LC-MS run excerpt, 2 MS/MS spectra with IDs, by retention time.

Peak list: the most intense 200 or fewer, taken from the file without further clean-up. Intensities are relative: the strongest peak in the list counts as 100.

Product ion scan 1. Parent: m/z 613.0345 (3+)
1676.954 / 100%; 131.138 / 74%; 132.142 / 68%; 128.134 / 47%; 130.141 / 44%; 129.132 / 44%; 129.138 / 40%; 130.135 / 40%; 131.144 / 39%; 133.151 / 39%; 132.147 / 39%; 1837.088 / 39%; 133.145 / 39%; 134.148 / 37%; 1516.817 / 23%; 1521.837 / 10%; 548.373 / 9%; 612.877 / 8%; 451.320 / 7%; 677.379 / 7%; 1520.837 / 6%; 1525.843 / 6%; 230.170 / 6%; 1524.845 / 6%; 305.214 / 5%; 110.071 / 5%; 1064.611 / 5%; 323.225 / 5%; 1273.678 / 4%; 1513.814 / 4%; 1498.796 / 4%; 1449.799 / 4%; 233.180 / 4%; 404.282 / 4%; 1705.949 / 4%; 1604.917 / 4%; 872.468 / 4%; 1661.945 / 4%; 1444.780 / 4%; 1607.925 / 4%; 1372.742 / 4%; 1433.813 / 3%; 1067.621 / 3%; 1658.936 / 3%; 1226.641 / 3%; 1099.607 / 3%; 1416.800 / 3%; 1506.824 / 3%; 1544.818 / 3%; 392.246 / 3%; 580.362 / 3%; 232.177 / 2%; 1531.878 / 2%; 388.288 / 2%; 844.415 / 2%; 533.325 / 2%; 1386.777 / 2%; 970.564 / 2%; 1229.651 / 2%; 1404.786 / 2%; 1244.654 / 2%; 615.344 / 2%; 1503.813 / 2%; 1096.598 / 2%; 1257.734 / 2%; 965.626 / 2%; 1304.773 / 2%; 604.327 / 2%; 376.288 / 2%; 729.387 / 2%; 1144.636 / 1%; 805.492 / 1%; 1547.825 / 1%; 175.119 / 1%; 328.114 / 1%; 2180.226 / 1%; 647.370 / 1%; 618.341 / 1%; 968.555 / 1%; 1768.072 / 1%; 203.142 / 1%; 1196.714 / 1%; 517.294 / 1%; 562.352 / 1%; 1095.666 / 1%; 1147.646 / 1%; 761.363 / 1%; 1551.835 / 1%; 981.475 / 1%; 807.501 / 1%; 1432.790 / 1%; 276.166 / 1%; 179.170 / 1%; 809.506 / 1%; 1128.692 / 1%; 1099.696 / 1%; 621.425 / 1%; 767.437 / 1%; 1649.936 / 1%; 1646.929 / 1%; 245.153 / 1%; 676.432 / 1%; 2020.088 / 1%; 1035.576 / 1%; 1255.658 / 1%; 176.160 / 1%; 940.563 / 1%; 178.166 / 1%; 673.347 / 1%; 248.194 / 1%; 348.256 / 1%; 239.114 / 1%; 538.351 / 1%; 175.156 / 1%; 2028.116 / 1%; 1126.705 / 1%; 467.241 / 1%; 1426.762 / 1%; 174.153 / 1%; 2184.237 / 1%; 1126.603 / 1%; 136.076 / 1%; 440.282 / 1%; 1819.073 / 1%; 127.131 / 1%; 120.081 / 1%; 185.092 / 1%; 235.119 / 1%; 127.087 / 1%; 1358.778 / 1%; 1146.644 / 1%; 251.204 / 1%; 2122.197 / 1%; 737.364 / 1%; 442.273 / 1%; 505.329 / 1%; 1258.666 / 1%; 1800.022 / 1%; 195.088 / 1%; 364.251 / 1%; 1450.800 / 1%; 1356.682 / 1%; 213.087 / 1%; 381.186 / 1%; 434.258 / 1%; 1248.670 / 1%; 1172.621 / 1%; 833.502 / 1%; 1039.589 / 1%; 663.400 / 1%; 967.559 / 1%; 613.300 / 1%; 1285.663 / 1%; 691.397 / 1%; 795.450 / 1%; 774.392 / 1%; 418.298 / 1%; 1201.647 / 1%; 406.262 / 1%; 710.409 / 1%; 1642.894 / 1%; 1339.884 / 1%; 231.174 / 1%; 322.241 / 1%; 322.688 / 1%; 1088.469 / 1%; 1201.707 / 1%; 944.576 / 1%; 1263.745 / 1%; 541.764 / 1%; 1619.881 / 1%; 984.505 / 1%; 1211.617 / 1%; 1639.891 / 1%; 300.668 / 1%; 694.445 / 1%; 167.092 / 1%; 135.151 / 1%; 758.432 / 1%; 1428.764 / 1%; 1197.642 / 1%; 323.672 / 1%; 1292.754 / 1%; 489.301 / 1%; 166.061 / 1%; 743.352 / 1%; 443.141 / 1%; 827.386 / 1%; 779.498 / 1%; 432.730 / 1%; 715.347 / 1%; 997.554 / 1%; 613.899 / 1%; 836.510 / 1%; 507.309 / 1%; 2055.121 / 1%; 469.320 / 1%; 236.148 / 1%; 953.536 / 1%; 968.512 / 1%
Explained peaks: 451.320 -> y1 +K[TMTpro]; 580.362 -> y2 +E; 872.468 -> y4 +YE; 1304.773 -> y5 +K[TMTpro]; 1433.813 -> y6 +E; 404.282 -> b1 +[TMTpro]-V; 533.325 -> b2 +E; 965.626 -> b3 +K[TMTpro]; 1128.692 -> b4 +Y; 1257.734 -> b5 +E; 1386.777 -> b6 +E; 562.352 -> y2-18; 691.397 -> y3-18; 376.288 -> a1; 505.329 -> a2; 1358.778 -> a6; 1837.088 -> precursor; 136.076 -> imm. Y; 305.214 -> cleaved tag; 127.131 -> reporter ion; 128.134 -> reporter ion; 129.132 -> reporter ion; 129.138 -> reporter ion; 130.135 -> reporter ion; 130.141 -> reporter ion; 131.138 -> reporter ion; 131.144 -> reporter ion; 132.142 -> reporter ion; 132.147 -> reporter ion; 133.145 -> reporter ion; 133.151 -> reporter ion; 134.148 -> reporter ion; 135.151 -> reporter ion
Candidates, best first:
* [TMTpro]-VEK[TMTpro]YEEK[TMTpro], 90%
Monoisotopic mass: 1836.0815 Da
Intensity explained: 63%

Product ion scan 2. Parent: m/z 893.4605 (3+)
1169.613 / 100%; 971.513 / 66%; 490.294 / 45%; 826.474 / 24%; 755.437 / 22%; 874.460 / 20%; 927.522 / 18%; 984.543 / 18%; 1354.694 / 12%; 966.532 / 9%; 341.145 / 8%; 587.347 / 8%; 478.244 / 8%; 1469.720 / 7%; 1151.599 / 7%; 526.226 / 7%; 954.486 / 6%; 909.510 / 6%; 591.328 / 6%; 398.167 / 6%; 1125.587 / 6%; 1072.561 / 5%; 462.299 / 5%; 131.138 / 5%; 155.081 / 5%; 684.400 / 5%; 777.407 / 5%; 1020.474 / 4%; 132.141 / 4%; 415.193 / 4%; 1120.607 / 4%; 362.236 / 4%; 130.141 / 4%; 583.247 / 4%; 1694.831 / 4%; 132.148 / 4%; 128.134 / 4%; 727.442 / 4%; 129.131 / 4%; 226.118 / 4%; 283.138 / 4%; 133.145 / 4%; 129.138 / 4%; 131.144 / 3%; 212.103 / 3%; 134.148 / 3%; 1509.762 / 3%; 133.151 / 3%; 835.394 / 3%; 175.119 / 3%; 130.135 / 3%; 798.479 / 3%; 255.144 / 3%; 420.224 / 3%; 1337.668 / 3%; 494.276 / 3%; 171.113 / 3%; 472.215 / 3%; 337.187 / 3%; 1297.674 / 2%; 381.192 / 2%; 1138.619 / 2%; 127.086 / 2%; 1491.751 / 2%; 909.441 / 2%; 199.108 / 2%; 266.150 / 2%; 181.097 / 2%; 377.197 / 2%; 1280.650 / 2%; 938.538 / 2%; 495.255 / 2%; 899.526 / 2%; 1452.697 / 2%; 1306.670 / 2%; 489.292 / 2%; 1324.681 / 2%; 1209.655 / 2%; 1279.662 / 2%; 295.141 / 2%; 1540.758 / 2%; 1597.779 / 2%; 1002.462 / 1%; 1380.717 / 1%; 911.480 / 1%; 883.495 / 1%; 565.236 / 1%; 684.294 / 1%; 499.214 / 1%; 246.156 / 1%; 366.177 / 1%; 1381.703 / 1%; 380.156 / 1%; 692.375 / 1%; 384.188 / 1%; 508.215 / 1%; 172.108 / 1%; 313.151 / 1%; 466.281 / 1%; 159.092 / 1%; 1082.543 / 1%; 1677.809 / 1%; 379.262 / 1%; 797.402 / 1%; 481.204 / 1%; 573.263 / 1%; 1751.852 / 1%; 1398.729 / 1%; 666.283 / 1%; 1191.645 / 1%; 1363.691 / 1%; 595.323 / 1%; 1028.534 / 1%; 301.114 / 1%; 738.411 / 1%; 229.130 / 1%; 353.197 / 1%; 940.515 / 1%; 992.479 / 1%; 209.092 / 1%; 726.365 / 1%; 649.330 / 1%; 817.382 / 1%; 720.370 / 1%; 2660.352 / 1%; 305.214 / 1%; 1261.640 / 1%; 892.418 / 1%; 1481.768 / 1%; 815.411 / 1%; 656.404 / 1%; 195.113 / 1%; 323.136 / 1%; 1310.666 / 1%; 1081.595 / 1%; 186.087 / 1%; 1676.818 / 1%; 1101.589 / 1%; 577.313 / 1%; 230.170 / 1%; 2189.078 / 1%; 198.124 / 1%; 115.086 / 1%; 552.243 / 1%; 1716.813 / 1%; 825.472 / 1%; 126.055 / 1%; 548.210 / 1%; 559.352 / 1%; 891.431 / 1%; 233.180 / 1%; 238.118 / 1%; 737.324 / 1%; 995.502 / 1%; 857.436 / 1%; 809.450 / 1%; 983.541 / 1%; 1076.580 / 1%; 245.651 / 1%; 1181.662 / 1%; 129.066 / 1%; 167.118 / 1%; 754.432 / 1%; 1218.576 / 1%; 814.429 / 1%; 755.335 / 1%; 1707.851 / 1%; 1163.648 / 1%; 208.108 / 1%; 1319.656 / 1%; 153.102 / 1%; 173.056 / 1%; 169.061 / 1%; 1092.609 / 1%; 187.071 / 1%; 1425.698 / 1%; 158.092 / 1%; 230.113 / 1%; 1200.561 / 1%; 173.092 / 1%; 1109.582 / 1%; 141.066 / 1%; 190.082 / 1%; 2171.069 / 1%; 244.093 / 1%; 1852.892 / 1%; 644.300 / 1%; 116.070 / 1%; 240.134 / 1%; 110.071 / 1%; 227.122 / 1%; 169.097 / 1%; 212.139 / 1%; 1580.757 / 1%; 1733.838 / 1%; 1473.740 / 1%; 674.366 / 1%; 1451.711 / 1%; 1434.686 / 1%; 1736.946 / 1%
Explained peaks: 175.119 -> y1 +R; 246.156 -> y2 +A; 377.197 -> y3 +M; 478.244 -> y4 +T; 591.328 -> y5 +I; 777.407 -> y6 +W; 874.460 -> y7 +P; 971.513 -> y8 +P; 1072.561 -> y9 +T; 1169.613 -> y10 +P; 1297.674 -> y11 +Q; 1354.694 -> y12 +G; 1469.720 -> y13 +D; 1540.758 -> y14 +A; 1597.779 -> y15 +G; 1694.831 -> y16 +P; 1751.852 -> y17 +G; 1852.892 -> y18 +T; 2189.078 -> y22; 362.236 -> b1 +[TMTpro]-G; 490.294 -> b2 +Q; 587.347 -> b3 +P; 684.400 -> b4 +P; 755.437 -> b5 +A; 826.474 -> b6 +A; 927.522 -> b7 +T; 984.543 -> b8 +G; 1081.595 -> b9 +P; 1138.619 -> b10 +G; 1209.655 -> b11 +A; 1324.681 -> b12 +D; 1381.703 -> b13 +G; 1509.762 -> b14 +Q; 1707.851 -> b16 +PT; 158.092 -> y1-17; 229.130 -> y2-17; 857.436 -> y7-17; 954.486 -> y8-17; 1151.599 -> y10-18; 1279.662 -> y11-18; 1280.650 -> y11-17; 1337.668 -> y12-17; 1451.711 -> y13-18; 1452.697 -> y13-17; 726.365 -> y13-18^2; 1580.757 -> y15-17; 1676.818 -> y16-18; 1677.809 -> y16-17; 1733.838 -> y17-18; 2171.069 -> y22-18; 738.411 -> b5-17; 809.450 -> b6-17; 909.510 -> b7-18; 966.532 -> b8-18; 1120.607 -> b10-18; 1191.645 -> b11-18; 1306.670 -> b12-18; 1363.691 -> b13-18; 1491.751 -> b14-18; 462.299 -> a2; 559.352 -> a3; 656.404 -> a4; 727.442 -> a5; 798.479 -> a6; 899.526 -> a7; 1181.662 -> a11; 1481.768 -> a14; 127.086 -> internal GP-28; 129.066 -> internal GA; 155.081 -> internal GP; 167.118 -> internal PP-28; 169.097 -> internal PA; 171.113 -> internal PT-28; 173.056 -> internal DG; 173.092 -> internal AT; 181.097 -> internal PT-18; 186.087 -> internal GQ; 187.071 -> internal AD; 195.113 -> internal PP; 198.124 -> internal QP-28; 199.108 -> internal PT; 212.103 -> internal GPG; 226.118 -> internal QP; 230.113 -> internal ATG; 240.134 -> internal PAA; 244.093 -> internal GAD; 266.150 -> internal PPA; 283.138 -> internal GQP; 301.114 -> internal DGQ; 313.151 -> internal TGPG; 337.187 -> internal PPAA; 341.145 -> internal PGAD; 381.192 -> internal PPW; 384.188 -> internal GQPT; 398.167 -> internal DGQP; 494.276 -> internal PPWI; 495.255 -> internal PPAATG; 526.226 -> internal PGADGQ; 595.323 -> internal PPWIT; 692.375 -> internal PTPPWI; 159.092 -> imm. W; 305.214 -> cleaved tag; 128.134 -> reporter ion; 129.131 -> reporter ion; 129.138 -> reporter ion; 130.135 -> reporter ion; 130.141 -> reporter ion; 131.138 -> reporter ion; 131.144 -> reporter ion; 132.141 -> reporter ion; 132.148 -> reporter ion; 133.145 -> reporter ion; 133.151 -> reporter ion; 134.148 -> reporter ion; 227.122 -> internal QP+i
Candidates, best first:
* [TMTpro]-GQPPAATGPGADGQPTPPWITMAR, 99%
Monoisotopic mass: 2677.3607 Da
Intensity explained: 86%

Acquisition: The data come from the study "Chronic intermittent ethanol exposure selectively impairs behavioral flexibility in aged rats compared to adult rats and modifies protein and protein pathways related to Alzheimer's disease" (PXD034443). This sample is of Rattus norvegicus origin. Recorded for this sample: material: hippocampus; time: aged (70 weeks old at start); tmt mix: ethanol gavage and water gavage rats; fraction: 3. The enzyme used for digestion was trypsin. Instrument: Q Exactive HF.